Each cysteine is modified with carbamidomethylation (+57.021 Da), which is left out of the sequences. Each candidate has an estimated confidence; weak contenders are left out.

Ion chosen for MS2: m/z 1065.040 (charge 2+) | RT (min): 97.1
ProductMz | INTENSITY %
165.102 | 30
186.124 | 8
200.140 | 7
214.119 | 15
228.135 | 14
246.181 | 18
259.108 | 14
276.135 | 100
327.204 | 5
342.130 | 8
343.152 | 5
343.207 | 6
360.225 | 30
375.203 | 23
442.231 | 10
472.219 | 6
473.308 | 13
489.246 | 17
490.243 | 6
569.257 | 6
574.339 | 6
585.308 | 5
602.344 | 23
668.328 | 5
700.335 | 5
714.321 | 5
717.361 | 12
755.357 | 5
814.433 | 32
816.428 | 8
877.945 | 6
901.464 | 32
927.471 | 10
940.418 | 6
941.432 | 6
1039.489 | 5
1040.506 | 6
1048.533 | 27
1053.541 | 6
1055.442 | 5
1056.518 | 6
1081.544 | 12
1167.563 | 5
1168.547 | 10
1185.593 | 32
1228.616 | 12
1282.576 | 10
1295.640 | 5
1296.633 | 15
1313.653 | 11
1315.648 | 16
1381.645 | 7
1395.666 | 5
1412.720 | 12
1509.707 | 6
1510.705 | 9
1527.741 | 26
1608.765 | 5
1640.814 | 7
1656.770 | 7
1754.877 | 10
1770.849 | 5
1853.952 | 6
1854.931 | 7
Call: FQVNIDVQHFSPDEINVK
Estimated probability: 99%
Modifications: none; Monoisotopic mass: 2128.0589 Da; Species: Bombyx mori; Measured neutral mass: 2128.065 Da; Order not shown by the fragments: F1-Q2, I5-D6, P12-D13, V17-K18
Matched peaks:
internal VN-28: 186.12
internal QV-28: 200.14
internal VN: 214.12
internal QV: 228.14
y2: 246.18
b2-17: 259.11
b2: 276.14
internal VNI: 327.20
internal PDE: 342.13
y3: 360.23
b3: 375.20
internal VNID: 442.23
b4-17: 472.22
y4: 473.31
b4: 489.25
internal PDEIN: 569.26
b5-17: 585.31
internal PDEINV: 668.33
b6-17: 700.34
b6: 717.36
b13-18^2+: 755.36
y7: 814.43
b7: 816.43
y15^2+: 877.95
y8: 901.46
y16^2+: 927.47
y9: 1048.53
parent-17^2+: 1056.52
b9: 1081.54
y10: 1185.59
b10: 1228.62
y11-18: 1295.64
y11-17: 1296.63
y11: 1313.65
b11: 1315.65
b12-17: 1395.67
b13-18: 1509.71
b13-17: 1510.71
b13: 1527.74
b14: 1656.77
y15: 1754.88
y16: 1853.95

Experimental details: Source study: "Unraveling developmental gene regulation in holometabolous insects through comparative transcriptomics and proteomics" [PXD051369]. The sample material stems from Bombyx mori. Conditions of this sample: material: whole animal; time: egg, freshly laid (white); stage: egg. Proteins were cut into peptides with trypsin. Acquired on Orbitrap Exploris 480 with HCD.